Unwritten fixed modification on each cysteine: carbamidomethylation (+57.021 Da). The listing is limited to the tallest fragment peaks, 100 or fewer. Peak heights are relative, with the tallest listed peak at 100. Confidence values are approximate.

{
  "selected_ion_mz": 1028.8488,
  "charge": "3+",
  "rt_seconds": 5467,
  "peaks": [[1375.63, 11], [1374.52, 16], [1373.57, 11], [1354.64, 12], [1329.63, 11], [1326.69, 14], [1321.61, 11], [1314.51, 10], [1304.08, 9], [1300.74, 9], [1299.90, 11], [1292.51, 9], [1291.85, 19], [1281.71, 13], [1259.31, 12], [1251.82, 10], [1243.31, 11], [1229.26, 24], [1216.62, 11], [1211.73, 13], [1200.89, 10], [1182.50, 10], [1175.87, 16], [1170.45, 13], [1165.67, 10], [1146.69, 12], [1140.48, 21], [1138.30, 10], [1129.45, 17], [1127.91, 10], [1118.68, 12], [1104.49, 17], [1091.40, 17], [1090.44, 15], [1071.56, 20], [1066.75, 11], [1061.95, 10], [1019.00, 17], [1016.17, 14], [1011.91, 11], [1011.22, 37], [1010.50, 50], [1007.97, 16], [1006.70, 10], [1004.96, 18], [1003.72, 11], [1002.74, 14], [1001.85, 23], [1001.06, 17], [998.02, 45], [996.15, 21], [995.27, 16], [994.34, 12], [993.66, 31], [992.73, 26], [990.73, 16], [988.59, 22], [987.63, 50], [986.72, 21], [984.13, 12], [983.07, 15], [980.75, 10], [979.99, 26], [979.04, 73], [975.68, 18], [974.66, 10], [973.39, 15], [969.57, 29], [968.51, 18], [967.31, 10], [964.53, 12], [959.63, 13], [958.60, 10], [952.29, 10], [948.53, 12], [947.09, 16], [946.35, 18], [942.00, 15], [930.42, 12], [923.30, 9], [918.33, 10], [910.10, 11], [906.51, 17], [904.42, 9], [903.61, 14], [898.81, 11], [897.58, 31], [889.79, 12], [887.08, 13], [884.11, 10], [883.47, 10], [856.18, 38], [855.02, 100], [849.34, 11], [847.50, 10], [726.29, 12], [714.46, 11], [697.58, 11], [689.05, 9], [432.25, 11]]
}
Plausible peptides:
1. IGVGTPATPALMVLDTGSDVVWLQCAPCR | probable, 90%
Modifications: only the fixed ones | Formula: C134H218N36O41S3 | Backbone bonds with an ion: 6 of 28 | Stretches of unproven order: I1-L14, D15-V20, W22-Q24, P27-R29
Annotated peaks:
ion	m/z
y3	432.25
y8	1090.44
b14	1321.61
b20^2	948.53
b21^2	998.02
b24^2	1211.73
b25^2	1291.85
b10-18	847.50

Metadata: Protease used: trypsin. Tandem mass spectra were obtained by CID. MS2 resolution: low (0.5 m/z tolerance).